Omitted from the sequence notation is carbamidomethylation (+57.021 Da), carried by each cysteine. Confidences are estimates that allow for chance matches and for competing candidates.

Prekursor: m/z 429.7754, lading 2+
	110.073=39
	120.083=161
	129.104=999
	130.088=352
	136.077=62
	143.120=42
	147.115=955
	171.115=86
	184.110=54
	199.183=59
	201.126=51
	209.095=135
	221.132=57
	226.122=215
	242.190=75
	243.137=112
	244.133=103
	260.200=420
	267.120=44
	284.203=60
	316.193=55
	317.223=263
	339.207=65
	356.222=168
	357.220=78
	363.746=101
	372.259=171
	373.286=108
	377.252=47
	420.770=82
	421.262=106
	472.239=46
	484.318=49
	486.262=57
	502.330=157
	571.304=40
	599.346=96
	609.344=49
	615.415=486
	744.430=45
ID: DKLELLK (0.99)
Precursor error: +16.3 ppm
Explained intensity: 78%
Source protein: UTP--glucose-1-phosphate uridylyltransferase (galU, A0A2R7ZYQ2)
Residues: 82-88
Taxon: Carnobacterium divergens
Observed mass: 857.536 Da
Order not fixed by the main ion series: none
Annotated peaks: y1-H2O (129.10), y1-NH3 (130.09), y1 (147.12), b2-H2O (226.12), y2-H2O (242.19), internal LE (243.14), b2 (244.13), y2 (260.20), b3-H2O (339.21), internal LEL (356.22), b3 (357.22), y6-NH3²⁺ (363.75), y6²⁺ (372.26), y3 (373.29), precursor-H2O²⁺ (420.77), precursor-NH3²⁺ (421.26), y4-H2O (484.32), b4 (486.26), y4 (502.33), b5 (599.35), y5 (615.42)

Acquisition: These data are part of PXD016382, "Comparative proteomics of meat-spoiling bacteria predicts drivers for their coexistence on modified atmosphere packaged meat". Cleaved with trypsin. How were the spectra acquired? On Q Exactive HF-X, using HCD.